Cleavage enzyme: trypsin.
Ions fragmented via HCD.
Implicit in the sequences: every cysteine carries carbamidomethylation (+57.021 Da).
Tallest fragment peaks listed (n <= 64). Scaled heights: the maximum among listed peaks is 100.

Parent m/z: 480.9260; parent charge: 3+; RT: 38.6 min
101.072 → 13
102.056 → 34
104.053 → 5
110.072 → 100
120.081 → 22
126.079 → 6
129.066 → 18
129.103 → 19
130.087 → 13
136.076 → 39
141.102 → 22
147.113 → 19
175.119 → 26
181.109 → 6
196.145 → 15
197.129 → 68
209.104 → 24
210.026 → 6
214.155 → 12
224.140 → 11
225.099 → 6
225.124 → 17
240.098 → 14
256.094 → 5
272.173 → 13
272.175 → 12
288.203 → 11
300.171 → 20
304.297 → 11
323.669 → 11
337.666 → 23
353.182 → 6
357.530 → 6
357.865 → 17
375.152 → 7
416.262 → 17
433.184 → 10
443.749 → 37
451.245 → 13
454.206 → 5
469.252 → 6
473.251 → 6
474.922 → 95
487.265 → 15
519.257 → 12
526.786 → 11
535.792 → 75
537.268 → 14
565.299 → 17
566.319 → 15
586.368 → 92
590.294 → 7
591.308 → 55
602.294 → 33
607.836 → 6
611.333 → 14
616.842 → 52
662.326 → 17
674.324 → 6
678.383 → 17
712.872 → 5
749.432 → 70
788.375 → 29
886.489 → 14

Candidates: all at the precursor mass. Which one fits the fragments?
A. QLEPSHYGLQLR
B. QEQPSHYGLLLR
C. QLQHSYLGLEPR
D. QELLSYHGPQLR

Option A.

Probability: 0.99
Interpreted peaks:
101.072,a1
102.056,imm E
110.072,imm H
136.076,imm Y
175.119,y1
214.155,a2
224.140,b2-H2O
225.099,int. SH
225.124,b2-NH3
288.203,y2
337.666,b6-H2O^2
353.182,b3-H2O
357.530,y9^3
416.262,y3
443.749,y7^2
474.922,precursor-H2O^3
487.265,y8^2
526.786,y9-H2O^2
535.792,y9^2
537.268,b5-H2O
586.368,y5
591.308,y10-H2O^2
674.324,b6-H2O
749.432,y6
886.489,y7